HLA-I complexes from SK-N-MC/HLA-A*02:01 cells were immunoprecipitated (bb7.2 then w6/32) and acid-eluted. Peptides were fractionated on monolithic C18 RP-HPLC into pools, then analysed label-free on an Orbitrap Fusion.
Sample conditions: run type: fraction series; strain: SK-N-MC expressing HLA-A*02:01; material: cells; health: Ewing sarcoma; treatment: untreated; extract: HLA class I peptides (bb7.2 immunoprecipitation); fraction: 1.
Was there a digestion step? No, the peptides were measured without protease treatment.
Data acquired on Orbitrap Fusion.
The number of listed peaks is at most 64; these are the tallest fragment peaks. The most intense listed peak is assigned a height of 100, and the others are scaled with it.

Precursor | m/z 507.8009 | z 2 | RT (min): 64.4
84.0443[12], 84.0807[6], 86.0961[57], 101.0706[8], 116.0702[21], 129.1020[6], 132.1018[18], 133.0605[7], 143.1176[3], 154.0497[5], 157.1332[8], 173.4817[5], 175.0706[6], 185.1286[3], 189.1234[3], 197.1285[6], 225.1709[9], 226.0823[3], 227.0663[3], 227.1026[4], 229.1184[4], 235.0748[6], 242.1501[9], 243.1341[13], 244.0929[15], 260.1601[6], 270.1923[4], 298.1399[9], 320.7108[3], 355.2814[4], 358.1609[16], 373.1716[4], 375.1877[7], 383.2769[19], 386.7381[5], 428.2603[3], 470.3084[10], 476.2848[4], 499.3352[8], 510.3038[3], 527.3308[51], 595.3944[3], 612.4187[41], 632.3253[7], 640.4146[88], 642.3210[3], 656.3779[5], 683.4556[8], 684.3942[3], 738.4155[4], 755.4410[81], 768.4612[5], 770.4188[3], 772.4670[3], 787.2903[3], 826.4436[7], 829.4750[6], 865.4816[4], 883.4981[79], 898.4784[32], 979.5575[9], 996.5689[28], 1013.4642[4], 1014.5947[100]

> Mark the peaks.
y1 132.1018 | y2 260.1601 | y3 375.1877 | y6 632.3253 | b2 270.1923 | b3 383.2769 | b4 470.3084 | b5 527.3308 | b6 640.4146 | b6^2 320.7108 | b7 755.4410 | b8 883.4981 | y2-H2O 242.1501 | y2-NH3 243.1341 | y3-NH3 358.1609 | b5-NH3 510.3038 | b7-NH3 738.4155 | b8-H2O 865.4816 | a3 355.2814 | a5 499.3352 | a6 612.4187 | p 1014.5947 | int. ID 229.1184 | int. DQ 244.0929 | int. SGID 373.1716 | immonium Q-NH3 84.0443 | immonium L/I 86.0961 | immonium Q 101.0706

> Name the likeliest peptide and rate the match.
  RIISGIDQL	firm

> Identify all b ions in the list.
b2, b3, b4, b5, b6, b7 and b8.